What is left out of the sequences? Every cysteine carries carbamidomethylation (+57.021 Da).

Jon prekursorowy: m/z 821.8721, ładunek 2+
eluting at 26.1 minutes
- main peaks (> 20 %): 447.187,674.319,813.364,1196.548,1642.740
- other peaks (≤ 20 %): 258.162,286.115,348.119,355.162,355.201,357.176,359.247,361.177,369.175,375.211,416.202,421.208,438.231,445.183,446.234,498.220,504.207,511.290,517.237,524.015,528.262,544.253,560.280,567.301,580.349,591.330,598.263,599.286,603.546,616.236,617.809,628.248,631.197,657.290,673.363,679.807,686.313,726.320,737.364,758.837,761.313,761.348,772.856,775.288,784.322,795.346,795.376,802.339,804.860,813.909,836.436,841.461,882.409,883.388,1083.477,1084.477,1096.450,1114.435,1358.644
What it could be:
#1 M(ox)AEVLNSSNDDYIR [highly likely]
Elemental formula: C67H107N19O27S
Mass error: -0.5 ppm
Matched intensity: 37%
Protein: Methionine--tRNA ligase (metG, Q57DD3)
Residues: 82-95
Protein's organism: Brucella abortus
Observed mass: 1641.730 Da
Order not fixed by the main ion series: M1-E3, N9-R14
Fragment matches:
  348.119 b(3)
  447.187 b(4)
  560.280 b(5)
  657.290 b(6)-17
  674.319 b(6)
  761.348 b(7)
  795.376 y(6)
  813.364 prec-17^2+
  882.409 y(7)
  1083.477 y(9)
  1084.477 y(9) isotope
  1196.548 y(10)
  1642.740 prec

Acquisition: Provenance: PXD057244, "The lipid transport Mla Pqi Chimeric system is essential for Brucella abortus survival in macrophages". Species: Brucella abortus. Sample conditions: material: cell lysate; extract: Strep-tag affinity pull-down of MpcA (MagStrep XT beads). The digestion used trypsin. The data come from timsTOF Pro.